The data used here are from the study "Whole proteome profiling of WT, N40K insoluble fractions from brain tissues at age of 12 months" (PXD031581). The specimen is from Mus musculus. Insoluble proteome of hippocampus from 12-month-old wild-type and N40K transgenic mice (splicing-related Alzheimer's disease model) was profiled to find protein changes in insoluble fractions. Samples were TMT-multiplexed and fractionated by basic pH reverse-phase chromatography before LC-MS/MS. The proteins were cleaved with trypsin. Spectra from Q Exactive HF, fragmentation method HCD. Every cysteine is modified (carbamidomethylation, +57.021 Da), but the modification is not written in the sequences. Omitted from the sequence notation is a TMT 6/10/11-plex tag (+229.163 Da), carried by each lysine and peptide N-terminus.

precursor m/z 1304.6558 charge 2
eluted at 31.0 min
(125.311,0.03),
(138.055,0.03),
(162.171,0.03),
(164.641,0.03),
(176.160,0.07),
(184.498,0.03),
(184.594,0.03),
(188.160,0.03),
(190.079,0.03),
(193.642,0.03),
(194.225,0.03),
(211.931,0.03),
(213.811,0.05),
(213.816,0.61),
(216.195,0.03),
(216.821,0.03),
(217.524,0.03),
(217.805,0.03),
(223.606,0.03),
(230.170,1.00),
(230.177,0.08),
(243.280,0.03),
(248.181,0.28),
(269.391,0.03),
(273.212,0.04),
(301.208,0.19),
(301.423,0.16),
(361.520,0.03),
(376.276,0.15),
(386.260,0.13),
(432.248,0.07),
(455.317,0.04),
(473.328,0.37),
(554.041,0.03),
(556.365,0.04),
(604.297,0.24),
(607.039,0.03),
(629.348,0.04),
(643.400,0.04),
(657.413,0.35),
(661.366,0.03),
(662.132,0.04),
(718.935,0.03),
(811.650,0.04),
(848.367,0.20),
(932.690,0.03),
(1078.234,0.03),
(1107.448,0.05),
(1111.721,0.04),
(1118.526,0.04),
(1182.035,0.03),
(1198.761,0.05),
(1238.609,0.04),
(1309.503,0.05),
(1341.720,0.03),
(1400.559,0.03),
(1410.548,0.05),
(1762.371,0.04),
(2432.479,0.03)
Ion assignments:
cleaved tag: 230.17
a(1): 273.21
b(1): 301.21
y(1): 376.28
b(2): 432.25
y(2)-H2O: 455.32
y(2): 473.33
b(4): 604.30
int. TSPK: 643.40
y(4): 657.41
b(6): 848.37
b(9): 1107.45
y(6): 1111.72
y(7): 1198.76
b(11): 1309.50
b(12): 1410.55
Candidate: AMGDEDSGDSDTSPKPSPK (99%)
Calculated monoisotopic mass: 2607.2943 Da; Error: +1.1 ppm; Intensity explained: 54%; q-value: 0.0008; Source protein: Disks large-associated protein 1 (Dlgap1, Q9D415); Species: Mus musculus; Precursor neutral mass: 2607.297 Da; Residues the ladder does not order: G3-D4, E5-D6, S7-D9, S10-D11, P14-K15, P16-S17